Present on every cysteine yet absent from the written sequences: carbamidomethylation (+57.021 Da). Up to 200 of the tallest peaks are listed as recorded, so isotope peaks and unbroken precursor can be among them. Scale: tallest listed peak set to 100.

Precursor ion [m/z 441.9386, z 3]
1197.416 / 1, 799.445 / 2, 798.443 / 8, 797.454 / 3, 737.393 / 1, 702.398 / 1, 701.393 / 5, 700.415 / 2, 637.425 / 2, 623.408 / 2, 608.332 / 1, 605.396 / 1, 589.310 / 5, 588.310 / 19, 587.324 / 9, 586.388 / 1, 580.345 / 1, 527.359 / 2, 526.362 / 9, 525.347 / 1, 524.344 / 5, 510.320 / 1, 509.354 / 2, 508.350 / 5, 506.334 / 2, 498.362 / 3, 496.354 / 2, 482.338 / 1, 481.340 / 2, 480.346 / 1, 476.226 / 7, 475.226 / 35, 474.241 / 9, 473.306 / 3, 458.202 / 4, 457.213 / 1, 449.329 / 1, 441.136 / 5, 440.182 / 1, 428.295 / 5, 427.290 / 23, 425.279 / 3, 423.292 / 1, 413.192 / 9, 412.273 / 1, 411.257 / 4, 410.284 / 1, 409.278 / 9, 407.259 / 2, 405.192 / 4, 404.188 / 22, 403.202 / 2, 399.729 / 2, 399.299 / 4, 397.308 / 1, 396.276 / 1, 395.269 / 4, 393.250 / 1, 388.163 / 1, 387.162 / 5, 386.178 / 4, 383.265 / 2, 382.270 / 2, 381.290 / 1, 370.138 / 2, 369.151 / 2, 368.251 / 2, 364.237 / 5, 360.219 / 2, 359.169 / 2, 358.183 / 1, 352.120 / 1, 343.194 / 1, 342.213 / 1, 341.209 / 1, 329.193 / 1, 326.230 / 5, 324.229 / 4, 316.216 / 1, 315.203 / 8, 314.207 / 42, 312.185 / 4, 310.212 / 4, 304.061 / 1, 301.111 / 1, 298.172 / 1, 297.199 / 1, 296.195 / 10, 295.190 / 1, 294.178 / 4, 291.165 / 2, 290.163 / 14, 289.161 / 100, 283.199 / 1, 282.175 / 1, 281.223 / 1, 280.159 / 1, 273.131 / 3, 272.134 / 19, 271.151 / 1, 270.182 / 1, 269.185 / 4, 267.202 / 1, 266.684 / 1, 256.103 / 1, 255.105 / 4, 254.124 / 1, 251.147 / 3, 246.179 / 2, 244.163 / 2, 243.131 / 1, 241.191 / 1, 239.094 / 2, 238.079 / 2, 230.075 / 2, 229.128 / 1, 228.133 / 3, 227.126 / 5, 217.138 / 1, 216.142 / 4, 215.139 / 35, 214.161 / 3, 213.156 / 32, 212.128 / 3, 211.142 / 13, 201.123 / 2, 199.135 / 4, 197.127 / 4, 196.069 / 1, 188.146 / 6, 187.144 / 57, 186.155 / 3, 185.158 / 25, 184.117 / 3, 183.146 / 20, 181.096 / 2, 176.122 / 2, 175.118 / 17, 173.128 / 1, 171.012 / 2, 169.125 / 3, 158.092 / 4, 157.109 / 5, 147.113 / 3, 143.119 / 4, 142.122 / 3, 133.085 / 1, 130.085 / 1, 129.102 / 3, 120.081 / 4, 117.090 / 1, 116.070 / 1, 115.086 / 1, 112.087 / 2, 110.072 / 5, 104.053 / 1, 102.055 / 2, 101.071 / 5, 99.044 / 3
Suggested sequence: TLVLVPLLAN[Deamidated]NR 99%
Mods: deamidation on N10
Chemical formula: C60H106N16O17
Calculated mass: 1322.7922 Da
Precursor error: +1.3 ppm
Bond coverage: 10 of 11
From protein: S-arrestin (Sag, P20443)
Residues: 278-289
Stretches of unproven order: T1-L2
Ion assignments: 112.087 R-NH3 immonium, 157.109 y1-H2O, 158.092 y1-NH3, 175.118 y1, 176.122 y1 isotope, 187.144 a2, 188.146 a2 isotope, 197.127 b2-H2O, 211.142 internal PL, 215.139 b2, 216.142 b2 isotope, 230.075 internal N[Deamidated]N, 271.151 y2-H2O, 272.134 y2-NH3, 289.161 y2, 290.163 y2 isotope, 291.165 y2 2nd isotope, 296.195 b3-H2O, 297.199 b3-H2O isotope, 310.212 internal LVP, 314.207 b3, 324.229 internal PLL, 386.178 y3-H2O, 387.162 y3-NH3, 388.163 y3-NH3 isotope, 399.299 a4, 399.729 y7++, 404.188 y3, 405.192 y3 isotope, 409.278 b4-H2O, 410.284 b4-H2O isotope, 423.292 internal LVPL, 427.290 b4, 428.295 b4 isotope, 457.213 y4-H2O, 458.202 y4-NH3, 475.226 y4, 476.226 y4 isotope, 498.362 a5, 508.350 b5-H2O, 509.354 b5-H2O isotope, 526.362 b5, 588.310 y5, 589.310 y5 isotope, 605.396 b6-H2O, 623.408 b6, 701.393 y6, 702.398 y6 isotope, 798.443 y7, 799.445 y7 isotope

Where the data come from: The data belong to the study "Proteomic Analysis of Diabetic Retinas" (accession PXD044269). The biological material was derived from Mus musculus. Sample details: strain: C57BL/6J; material: retina; extract: global proteome (no glycan enrichment). The proteins had been digested by trypsin. Spectrometer: LTQ Orbitrap Velos.